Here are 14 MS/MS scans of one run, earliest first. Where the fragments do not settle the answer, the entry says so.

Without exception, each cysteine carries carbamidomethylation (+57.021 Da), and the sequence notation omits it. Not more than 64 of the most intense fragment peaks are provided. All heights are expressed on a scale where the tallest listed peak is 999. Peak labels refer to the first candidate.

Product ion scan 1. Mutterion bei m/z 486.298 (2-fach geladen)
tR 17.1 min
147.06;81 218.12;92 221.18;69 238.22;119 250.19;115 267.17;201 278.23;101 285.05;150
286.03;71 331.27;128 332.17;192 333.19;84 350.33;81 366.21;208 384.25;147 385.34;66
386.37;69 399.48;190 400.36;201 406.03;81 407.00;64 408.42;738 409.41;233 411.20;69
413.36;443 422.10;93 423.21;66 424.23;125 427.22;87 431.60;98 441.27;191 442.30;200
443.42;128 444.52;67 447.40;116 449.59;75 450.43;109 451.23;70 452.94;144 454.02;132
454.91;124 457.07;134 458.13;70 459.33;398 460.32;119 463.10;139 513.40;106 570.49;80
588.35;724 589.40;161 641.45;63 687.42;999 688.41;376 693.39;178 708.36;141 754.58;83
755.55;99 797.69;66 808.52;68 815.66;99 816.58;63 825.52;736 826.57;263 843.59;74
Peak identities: 147.06 y1, 218.12 y2, 331.27 y3, 459.33 y4, 588.35 y5, 687.42 y6, 815.66 y7, 408.42 y7++, 384.25 b3, 513.40 b4, 641.45 b5, 754.58 b6, 825.52 b7, 413.36 b7++, 442.30 y4-NH3, 267.17 b2-H2O, 366.21 b3-H2O, 808.52 b7-NH3, 460.32 y4 M+1, 589.40 y5 M+1, 688.41 y6 M+1, 816.58 y7 M+1, 826.57 b7 M+1
Plausible peptides:
  [Formyl]-KKVEQLAK | 0.75
  KK[Formyl]VEQLAK | 0.10
Localization is not certain.
Species: Trypanosoma cruzi

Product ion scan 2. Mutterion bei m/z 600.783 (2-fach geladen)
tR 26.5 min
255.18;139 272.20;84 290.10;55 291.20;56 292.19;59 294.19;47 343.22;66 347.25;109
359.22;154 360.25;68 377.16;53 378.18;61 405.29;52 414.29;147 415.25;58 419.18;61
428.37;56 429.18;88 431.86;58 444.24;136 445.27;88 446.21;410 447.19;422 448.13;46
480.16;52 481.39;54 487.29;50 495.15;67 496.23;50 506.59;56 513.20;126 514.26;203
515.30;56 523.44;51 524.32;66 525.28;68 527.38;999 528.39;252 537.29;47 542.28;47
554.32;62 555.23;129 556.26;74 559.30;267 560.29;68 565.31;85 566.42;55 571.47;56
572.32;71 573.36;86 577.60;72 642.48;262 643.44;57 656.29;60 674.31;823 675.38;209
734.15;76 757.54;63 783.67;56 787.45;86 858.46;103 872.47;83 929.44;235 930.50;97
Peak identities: 272.20 y2, 343.22 y3, 414.29 y4, 527.38 y5, 642.48 y6, 757.54 y7, 872.47 y8, 444.24 b4, 559.30 b5, 674.31 b6, 787.45 b7, 858.46 b8, 929.44 b9, 255.18 y2-NH3, 542.28 b5-NH3, 656.29 b6-H2O, 415.25 y4 M+1, 528.39 y5 M+1, 560.29 b5 M+1, 643.44 y6 M+1, 675.38 b6 M+1, 930.50 b9 M+1
Plausible peptides:
  S[Formyl]GRDDDIAAPR | 0.50
  [Formyl]-SGRDDDIAAPR | 0.30
Localization is not certain.

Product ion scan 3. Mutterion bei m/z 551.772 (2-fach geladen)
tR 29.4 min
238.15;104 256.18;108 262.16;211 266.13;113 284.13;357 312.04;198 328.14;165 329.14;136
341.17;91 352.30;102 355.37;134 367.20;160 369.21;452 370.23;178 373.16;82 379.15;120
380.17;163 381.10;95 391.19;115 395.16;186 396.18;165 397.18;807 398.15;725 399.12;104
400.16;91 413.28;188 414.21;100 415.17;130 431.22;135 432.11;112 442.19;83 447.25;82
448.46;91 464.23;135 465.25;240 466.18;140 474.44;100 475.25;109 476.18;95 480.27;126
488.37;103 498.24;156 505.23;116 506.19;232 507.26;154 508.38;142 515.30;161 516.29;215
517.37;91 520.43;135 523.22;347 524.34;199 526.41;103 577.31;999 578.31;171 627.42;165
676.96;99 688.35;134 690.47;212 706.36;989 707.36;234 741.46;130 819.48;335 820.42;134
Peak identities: 262.16 y2, 391.19 y3, 577.31 y5, 706.36 y6, 819.48 y7, 284.13 b2, 397.18 b3, 526.41 b4, 688.35 y6-H2O, 266.13 b2-H2O, 380.17 b3-NH3, 256.18 a2, 369.21 a3, 578.31 y5 M+1, 707.36 y6 M+1, 820.42 y7 M+1
Plausible peptides:
  [Acetyl]-QLLEGEESR | 0.80

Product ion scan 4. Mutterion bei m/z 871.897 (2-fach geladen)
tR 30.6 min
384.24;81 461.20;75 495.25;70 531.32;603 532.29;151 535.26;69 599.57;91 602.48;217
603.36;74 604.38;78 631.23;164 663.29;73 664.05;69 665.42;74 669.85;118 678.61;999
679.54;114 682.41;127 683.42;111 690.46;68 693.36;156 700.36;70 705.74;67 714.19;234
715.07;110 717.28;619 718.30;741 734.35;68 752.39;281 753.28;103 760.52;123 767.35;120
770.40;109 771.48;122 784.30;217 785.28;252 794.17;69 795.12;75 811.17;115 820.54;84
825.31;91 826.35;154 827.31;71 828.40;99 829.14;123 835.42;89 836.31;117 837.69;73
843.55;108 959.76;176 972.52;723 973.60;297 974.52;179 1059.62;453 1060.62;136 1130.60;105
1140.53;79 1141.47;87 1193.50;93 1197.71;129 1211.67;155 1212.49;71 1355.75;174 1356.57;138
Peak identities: 531.32 y4, 602.48 y5, 760.52 y7, 972.52 y9, 1059.62 y10, 1130.60 y11, 1355.75 y13, 678.61 y13++, 714.19 y14++, 771.48 y15++, 683.42 b7, 770.40 b8, 1140.53 b12, 1211.67 b13, 665.42 b7-H2O, 752.39 b8-H2O, 532.29 y4 M+1, 603.36 y5 M+1, 753.28 b8-H2O M+1, 973.60 y9 M+1, 1060.62 y10 M+1, 1212.49 b13 M+1, 1356.57 y13 M+1
Plausible peptides:
  EADAPQASPDSAAPVCR picked at isotope +1 | 0.99
Explained intensity: 50%
Species: Trypanosoma cruzi
Residues the ladder does not order: E1-A2, P5-Q6, P9-D10, S11-A12, P14-R17

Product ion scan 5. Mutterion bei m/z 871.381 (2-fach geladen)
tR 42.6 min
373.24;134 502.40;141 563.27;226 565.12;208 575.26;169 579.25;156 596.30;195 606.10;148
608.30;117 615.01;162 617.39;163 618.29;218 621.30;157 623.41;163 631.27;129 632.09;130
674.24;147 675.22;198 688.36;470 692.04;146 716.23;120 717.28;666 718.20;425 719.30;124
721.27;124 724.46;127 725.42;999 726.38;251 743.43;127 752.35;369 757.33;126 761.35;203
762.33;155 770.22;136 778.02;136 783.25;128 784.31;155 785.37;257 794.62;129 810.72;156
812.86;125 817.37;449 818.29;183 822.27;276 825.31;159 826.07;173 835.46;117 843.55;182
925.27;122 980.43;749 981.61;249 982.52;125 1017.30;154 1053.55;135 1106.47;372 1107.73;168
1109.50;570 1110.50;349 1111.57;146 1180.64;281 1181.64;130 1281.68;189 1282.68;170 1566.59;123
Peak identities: 373.24 y3, 502.40 y4, 617.39 y5, 688.36 y6, 817.37 y7, 980.43 y8, 1109.50 y9, 1180.64 y10, 1281.68 y11, 692.04 y12++, 778.02 y14++, 761.35 b8, 1566.59 b15, 1106.47 b11-H2O, 818.29 y7 M+1, 981.61 y8 M+1, 1110.50 y9 M+1, 1181.64 y10 M+1, 1282.68 y11 M+1
Plausible peptides:
  DADGTTAEYEADEVVR picked at isotope +1 | 0.99
Explained intensity: 37%
Species: Trypanosoma cruzi
Residues the ladder does not order: D1-A2, D3-G4

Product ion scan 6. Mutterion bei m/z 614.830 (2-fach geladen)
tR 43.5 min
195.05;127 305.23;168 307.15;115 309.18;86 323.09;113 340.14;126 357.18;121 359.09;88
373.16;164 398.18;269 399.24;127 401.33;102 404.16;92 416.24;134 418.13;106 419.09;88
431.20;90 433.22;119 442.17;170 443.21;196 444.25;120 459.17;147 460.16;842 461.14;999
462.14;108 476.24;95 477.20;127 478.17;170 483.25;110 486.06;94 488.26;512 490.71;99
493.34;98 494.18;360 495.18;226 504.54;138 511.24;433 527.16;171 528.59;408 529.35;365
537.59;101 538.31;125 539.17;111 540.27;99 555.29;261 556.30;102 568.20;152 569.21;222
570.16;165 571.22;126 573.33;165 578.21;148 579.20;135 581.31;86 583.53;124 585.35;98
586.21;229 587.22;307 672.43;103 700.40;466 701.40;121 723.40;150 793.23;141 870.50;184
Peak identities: 373.16 y3, 488.26 y4, 700.40 y6, 870.50 y8, 359.09 b3, 416.24 b4, 398.18 b4-H2O, 511.24 b5-H2O, 723.40 b7-H2O, 701.40 y6 M+1
Plausible peptides:
  ETQGLVLS[Formyl]PTR | 0.30
  ETQGLVLSPT[Formyl]R | 0.10
Localization is not certain.

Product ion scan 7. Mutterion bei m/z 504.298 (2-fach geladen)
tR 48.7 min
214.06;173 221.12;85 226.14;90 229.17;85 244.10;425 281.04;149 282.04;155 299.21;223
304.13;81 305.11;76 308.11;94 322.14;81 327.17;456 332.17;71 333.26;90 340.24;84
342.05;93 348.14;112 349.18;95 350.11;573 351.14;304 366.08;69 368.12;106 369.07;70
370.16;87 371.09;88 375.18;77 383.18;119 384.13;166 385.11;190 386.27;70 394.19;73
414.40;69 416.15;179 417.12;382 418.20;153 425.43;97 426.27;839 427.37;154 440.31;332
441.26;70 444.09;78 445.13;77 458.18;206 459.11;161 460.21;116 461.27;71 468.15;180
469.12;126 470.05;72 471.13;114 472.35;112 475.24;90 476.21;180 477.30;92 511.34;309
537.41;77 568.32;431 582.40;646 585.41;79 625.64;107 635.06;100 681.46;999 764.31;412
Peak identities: 244.10 y2, 440.31 y4, 511.34 y5, 582.40 y6, 681.46 y7, 214.06 b3, 327.17 b4, 426.27 b5, 568.32 b7, 764.31 b9, 226.14 y2-H2O, 299.21 a4, 427.37 b5 M+1, 441.26 y4 M+1
Plausible peptides:
  [Formyl]-GAGIVAAPVPK | 0.90
Explained intensity: 47%
Residues the ladder does not order: G1-G3, P8-V9, P10-K11

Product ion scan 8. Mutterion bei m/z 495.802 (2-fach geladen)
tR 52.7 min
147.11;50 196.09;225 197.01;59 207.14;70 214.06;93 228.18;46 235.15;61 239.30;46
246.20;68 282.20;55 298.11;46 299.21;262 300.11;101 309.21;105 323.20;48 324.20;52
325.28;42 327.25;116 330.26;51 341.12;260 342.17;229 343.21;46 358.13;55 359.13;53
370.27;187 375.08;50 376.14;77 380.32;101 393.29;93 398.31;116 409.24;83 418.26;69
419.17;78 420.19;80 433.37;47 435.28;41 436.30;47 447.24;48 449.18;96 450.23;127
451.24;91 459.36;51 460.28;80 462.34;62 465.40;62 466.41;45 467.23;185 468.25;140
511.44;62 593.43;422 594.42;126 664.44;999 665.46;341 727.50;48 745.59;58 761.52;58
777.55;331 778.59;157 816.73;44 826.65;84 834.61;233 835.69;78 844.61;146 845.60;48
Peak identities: 147.11 y1, 246.20 y2, 393.29 y3, 593.43 y5, 664.44 y6, 777.55 y7, 834.61 y8, 214.06 b2, 327.25 b3, 398.31 b4, 511.44 b5, 745.59 b7, 844.61 b8, 228.18 y2-H2O, 462.34 y4-H2O, 196.09 b2-H2O, 309.21 b3-H2O, 380.32 b4-H2O, 727.50 b7-H2O, 299.21 a3, 370.27 a4, 594.42 y5 M+1, 665.46 y6 M+1, 778.59 y7 M+1, 835.69 y8 M+1, 845.60 b8 M+1
Plausible peptides:
  [Formyl]-KGLAISFVK | 0.85
Explained intensity: 61%
Species: Trypanosoma cruzi
Residues the ladder does not order: none

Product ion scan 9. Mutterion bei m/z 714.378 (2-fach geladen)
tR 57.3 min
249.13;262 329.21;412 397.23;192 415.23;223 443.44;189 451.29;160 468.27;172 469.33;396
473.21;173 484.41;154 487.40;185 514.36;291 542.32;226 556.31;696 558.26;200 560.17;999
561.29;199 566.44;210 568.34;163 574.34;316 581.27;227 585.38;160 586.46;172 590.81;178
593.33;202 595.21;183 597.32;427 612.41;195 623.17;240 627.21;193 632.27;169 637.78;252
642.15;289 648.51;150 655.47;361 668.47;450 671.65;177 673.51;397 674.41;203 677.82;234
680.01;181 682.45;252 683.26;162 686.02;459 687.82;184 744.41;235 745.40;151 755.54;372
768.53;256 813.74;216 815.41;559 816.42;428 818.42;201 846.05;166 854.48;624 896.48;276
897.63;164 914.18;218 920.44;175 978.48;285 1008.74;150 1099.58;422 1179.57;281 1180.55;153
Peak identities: 329.21 y3, 487.40 y5, 574.34 y6, 673.51 y7, 415.23 b4, 514.36 b5, 755.54 b7, 854.48 b8, 1099.58 b11, 469.33 y5-H2O, 556.31 y6-H2O, 896.48 y9-H2O, 397.23 b4-H2O, 1179.57 b12-NH3, 674.41 y7 M+1, 897.63 y9-H2O M+1, 1180.55 b12-NH3 M+1
Plausible peptides:
  [Formyl]-LESGVQIVSGTPGR | 0.85
  LES[Formyl]GVQIVSGTPGR | 0.05
Localization is not certain.
Explained intensity: 32%
Species: Trypanosoma cruzi
Residues the ladder does not order: L1-G4, Q6-I7, G10-T11, P12-R14

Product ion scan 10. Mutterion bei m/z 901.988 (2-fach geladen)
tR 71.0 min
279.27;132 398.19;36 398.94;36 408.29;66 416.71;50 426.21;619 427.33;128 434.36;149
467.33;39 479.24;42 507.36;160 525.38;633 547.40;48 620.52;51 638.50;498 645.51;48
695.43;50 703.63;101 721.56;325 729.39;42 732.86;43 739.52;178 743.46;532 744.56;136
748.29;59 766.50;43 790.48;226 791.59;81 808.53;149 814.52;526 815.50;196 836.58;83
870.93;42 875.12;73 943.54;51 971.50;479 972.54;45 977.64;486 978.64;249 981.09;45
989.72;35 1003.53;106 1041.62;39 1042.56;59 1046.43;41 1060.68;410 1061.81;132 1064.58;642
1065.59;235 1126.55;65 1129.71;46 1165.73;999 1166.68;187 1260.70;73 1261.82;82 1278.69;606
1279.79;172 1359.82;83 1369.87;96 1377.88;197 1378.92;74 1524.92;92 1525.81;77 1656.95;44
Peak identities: 434.36 y4, 547.40 y5, 743.46 y7, 814.52 y8, 977.64 y9, 1064.58 y10, 1165.73 y11, 1278.69 y12, 1377.88 y13, 1524.92 y14, 279.27 b2, 426.21 b3, 525.38 b4, 638.50 b5, 739.52 b6, 989.72 b8, 1060.68 b9, 1369.87 b12, 1656.95 b15, 398.94 y8-H2O++, 1260.70 y12-H2O, 1261.82 y12-NH3, 1359.82 y13-H2O, 408.29 b3-H2O, 507.36 b4-H2O, 620.52 b5-H2O, 721.56 b6-H2O, 808.53 b7-H2O, 1042.56 b9-H2O, 398.19 a3, 1129.71 a10, 427.33 b3 M+1, 744.56 y7 M+1, 815.50 y8 M+1, 978.64 y9 M+1, 1061.81 b9 M+1, 1065.59 y10 M+1, 1166.68 y11 M+1, 1279.79 y12 M+1, 1378.92 y13 M+1, 1525.81 y14 M+1
Plausible peptides:
  [Formyl]-IHFVLTSYAPVISAEK | 0.85
Explained intensity: 84%
Residues the ladder does not order: I1-H2, P10-V11, S13-E15

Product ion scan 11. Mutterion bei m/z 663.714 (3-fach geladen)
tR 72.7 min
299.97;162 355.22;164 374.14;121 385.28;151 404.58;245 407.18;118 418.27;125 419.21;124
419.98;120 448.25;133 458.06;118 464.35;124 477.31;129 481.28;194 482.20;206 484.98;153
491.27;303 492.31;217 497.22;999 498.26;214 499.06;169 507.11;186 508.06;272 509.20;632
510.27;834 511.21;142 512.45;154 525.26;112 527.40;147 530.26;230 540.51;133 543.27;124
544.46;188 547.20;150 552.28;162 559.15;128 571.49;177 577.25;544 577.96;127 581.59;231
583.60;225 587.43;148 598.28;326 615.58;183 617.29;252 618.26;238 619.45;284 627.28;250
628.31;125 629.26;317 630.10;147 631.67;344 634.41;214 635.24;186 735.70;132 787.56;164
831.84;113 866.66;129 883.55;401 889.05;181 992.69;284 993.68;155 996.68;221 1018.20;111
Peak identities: 598.28 y5, 992.69 y9, 497.22 y9++, 631.67 y12++, 831.84 y16++, 883.55 b9, 996.68 b10, 993.68 y9 M+1
Plausible peptides:
  NVLTSLVVGIPSPLPPPCK picked at isotope +1 | 0.98
Explained intensity: 20%
Species: Trypanosoma cruzi
Residues the ladder does not order: N1-L3, T4-V7, V8-G9, P11-L14, P15-K19

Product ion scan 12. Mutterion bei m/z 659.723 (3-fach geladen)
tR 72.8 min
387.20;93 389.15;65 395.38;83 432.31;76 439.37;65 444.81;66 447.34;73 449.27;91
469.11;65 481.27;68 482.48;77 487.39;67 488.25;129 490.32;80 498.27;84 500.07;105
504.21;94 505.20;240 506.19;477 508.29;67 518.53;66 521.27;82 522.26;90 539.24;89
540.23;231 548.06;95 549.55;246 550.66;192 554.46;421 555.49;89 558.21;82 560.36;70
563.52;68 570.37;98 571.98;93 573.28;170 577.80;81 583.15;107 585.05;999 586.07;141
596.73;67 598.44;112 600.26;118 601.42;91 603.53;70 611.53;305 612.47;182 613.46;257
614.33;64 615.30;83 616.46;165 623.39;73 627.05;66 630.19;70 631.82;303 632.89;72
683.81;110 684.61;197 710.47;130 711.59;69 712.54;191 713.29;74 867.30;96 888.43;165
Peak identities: 554.46 y6, 611.53 y7, 710.47 y8, 490.32 y11++, 603.53 y13++, 449.27 b4, 500.07 b9++, 549.55 b10++, 585.05 b11++, 712.54 b14++, 439.37 y5-H2O, 560.36 b5-H2O, 555.49 y6 M+1, 711.59 y8 M+1
Plausible peptides:
  [Formyl]-HIVAEPPLLVAVVGPPGVGK | 0.40

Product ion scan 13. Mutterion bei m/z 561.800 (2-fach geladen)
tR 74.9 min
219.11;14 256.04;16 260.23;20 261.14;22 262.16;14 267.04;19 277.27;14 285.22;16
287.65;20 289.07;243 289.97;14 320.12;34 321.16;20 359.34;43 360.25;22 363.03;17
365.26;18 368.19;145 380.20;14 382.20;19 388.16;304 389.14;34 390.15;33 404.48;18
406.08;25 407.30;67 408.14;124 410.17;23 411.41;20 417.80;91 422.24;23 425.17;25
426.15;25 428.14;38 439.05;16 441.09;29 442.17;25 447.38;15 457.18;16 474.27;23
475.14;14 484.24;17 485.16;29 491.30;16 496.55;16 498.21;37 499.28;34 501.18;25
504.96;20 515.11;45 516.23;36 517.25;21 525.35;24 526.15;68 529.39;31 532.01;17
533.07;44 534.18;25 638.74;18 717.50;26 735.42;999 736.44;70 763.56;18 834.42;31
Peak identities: 390.15 y3, 735.42 y6, 368.19 y6++, 834.42 y7, 417.80 y7++, 289.07 b2, 388.16 b3, 485.16 b4, 261.14 a2, 389.14 b3 M+1, 736.44 y6 M+1
Plausible peptides:
  [Formyl]-FIVPFTQSR | 0.85
Explained intensity: 59%
Species: Trypanosoma cruzi
Residues the ladder does not order: F1-I2, F5-T6, Q7-R9

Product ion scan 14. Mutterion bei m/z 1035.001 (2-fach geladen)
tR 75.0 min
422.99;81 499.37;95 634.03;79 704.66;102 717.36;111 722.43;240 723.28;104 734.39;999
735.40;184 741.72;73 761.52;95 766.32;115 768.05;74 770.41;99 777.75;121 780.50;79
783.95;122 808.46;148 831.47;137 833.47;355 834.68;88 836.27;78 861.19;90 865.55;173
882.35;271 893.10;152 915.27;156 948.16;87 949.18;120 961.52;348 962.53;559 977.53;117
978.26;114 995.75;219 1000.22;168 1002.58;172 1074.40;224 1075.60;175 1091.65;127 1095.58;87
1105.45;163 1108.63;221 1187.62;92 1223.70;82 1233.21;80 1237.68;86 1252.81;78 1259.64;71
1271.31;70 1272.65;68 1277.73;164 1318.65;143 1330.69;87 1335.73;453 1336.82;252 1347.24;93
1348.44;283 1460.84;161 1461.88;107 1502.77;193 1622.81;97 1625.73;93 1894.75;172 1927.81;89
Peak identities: 734.39 y6, 833.47 y7, 961.52 y8, 1074.40 y9, 1187.62 y10, 1460.84 y12, 722.43 b6, 882.35 b7, 1108.63 b9, 1335.73 b11, 1894.75 b16, 717.36 y6-NH3, 1330.69 y11-NH3, 977.53 b8-H2O, 1318.65 b11-NH3, 723.28 b6 M+1, 735.40 y6 M+1, 1075.60 y9 M+1, 1336.82 b11 M+1, 1461.88 y12 M+1
Plausible peptides:
  [Acetyl]-TSAFCICLLQVCQSALR | 0.85
Explained intensity: 47%
Species: Trypanosoma cruzi
Residues the ladder does not order: T1-C5, C12-L16

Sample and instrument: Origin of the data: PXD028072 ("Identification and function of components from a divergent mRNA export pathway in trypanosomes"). The sample was taken from Trypanosoma cruzi Dm28c. Conditions of this sample: strain: Dm28c; treatment: pull-down bait TceIF4AIII. Digest: trypsin. Spectrometer: LTQ Orbitrap XL ETD. Expect fragment mass errors of up to 0.5 m/z.